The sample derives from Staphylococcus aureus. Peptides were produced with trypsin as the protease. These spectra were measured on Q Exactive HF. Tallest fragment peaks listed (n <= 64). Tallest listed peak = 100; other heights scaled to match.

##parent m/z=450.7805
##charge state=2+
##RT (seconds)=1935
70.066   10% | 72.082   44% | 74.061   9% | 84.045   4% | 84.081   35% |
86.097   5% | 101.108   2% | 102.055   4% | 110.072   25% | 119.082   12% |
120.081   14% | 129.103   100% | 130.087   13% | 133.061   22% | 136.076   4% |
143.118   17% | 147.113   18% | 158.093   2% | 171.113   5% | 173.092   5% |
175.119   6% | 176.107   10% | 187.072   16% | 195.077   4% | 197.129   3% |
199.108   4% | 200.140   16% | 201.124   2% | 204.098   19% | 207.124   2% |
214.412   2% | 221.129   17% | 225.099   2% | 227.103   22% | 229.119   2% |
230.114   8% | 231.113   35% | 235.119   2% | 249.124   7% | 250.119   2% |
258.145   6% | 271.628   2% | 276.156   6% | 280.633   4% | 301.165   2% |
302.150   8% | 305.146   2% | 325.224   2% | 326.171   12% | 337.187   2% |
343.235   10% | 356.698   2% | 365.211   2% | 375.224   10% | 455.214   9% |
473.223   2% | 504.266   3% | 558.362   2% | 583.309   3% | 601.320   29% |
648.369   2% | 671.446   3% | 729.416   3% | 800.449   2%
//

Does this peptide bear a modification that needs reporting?
No, there is none to report.

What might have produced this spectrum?
TQISKPVK
Certainty: firm
Runners-up: nothing close

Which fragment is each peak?
129.103 [y1-H2O], 72.082 [immonium V], 84.081 [immonium K-NH3], 147.113 [y1], 130.087 [y1-NH3], 326.171 [b3-NH3], 343.235 [y3], 70.066 [immonium P], 74.061 [a1], 230.114 [b2], 86.097 [immonium L/I], 84.045 [immonium Q-NH3], 671.446 [y6], 558.362 [y5], 101.108 [immonium K], 325.224 [y3-H2O]
Probable second peptide in the scan: VAKPEVEK, 2+, precursor 450.26. Ions: 171.113 [b2], 276.156 [y2], 375.224 [y3], 504.266 [y4], 601.320 [y5], 729.416 [y6], 800.449 [y7]